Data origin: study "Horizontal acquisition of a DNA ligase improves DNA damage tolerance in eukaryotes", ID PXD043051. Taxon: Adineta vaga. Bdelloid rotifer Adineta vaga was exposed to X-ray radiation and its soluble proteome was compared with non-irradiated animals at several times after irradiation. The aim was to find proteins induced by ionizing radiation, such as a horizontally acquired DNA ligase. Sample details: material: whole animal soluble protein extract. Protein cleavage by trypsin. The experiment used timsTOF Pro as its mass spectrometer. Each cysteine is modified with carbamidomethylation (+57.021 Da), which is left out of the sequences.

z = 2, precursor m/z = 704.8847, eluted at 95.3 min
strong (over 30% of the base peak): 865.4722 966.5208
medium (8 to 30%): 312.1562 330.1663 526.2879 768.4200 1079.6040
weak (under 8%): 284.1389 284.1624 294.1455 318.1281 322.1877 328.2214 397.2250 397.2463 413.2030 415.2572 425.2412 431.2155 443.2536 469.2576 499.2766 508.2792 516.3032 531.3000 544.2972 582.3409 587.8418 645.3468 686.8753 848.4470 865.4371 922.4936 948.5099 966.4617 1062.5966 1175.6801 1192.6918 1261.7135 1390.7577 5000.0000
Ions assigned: 284.1389 -> internal PW, 312.1562 -> b(3)-H2O, 322.1877 -> y(2), 328.2214 -> internal LIT, 330.1663 -> b(3), 397.2250 -> internal PWL, 415.2572 -> a(4), 425.2412 -> b(4)-H2O, 443.2536 -> b(4), 469.2576 -> y(3), 516.3032 -> a(5), 526.2879 -> b(5)-H2O, 531.3000 -> y(8)-H2O^2, 544.2972 -> b(5), 582.3409 -> y(4), 587.8418 -> y(9)-H2O^2, 768.4200 -> y(5), 848.4470 -> y(6)-NH3, 865.4722 -> y(6), 948.5099 -> y(7)-H2O, 966.5208 -> y(7), 1079.6040 -> y(8), 1192.6918 -> y(9), 1261.7135 -> y(10)-H2O
Peptide call: ESLITPWLFFR
Conf.: confident
Mods: none; Elemental formula: C70H101N15O16; Calculated mass: 1407.7551 Da; Explained intensity: 87%; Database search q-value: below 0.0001; Order taken from the database: E1-S2, F10-R11